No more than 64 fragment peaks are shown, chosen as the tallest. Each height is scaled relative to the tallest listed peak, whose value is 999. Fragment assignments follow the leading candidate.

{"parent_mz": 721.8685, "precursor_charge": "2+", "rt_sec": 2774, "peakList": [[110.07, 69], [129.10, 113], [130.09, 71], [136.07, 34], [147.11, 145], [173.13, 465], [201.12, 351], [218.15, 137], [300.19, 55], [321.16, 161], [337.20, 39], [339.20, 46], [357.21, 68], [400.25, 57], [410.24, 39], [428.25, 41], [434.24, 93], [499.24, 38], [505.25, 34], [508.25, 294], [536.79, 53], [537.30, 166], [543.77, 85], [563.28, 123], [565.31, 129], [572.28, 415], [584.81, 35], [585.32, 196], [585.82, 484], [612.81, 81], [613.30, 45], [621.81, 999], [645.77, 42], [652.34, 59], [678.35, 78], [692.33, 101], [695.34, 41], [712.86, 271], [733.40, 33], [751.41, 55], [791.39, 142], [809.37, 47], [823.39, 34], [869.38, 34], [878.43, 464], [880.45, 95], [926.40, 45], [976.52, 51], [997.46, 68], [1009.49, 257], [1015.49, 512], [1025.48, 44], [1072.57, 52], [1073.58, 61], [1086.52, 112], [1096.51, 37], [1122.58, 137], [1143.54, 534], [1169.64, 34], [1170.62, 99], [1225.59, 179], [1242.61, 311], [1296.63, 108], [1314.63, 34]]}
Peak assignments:
ion	m/z
H immonium	110.07
y1-H2O	129.10
y1-NH3	130.09
y1	147.11
a2	173.13
b2	201.12
y2	218.15
b3	300.19
y3	321.16
b4-H2O	339.20
b4	357.21
a5	400.25
b5-H2O	410.24
b5	428.25
y4	434.24
y9-H2O^2	499.24
b10^2	505.25
y9^2	508.25
y10^2	543.77
b6	565.31
y11^2	572.28
y12-H2O^2	612.81
b12^2	613.30
y12^2	621.81
b7	652.34
y13^2	678.35
y6	692.33
precursor-H2O^2	712.86
b8-H2O	733.40
b8	751.41
y7	791.39
y8	878.43
b9	880.45
b10	1009.49
y9	1015.49
y10	1086.52
b11	1122.58
y11	1143.54
b12	1225.59
y12	1242.61
b13	1296.63
Best candidate: SIVGAHSVEELCAK 99%
Mods: none
Molecular formula: C61H103N17O21S
Theoretical neutral mass: 1441.7235 Da
Share of listed intensity explained: 80%
Bond coverage: 13 of 13

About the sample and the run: The study covers Yarrowia lipolytica and Rhodotorula toruloides. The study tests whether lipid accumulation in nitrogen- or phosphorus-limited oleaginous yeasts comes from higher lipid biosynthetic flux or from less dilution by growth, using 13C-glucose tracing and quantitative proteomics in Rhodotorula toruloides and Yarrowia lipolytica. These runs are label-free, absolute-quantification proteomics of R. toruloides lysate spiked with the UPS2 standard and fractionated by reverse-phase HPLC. Digestion was done with trypsin. The spectra were recorded with HCD fragmentation.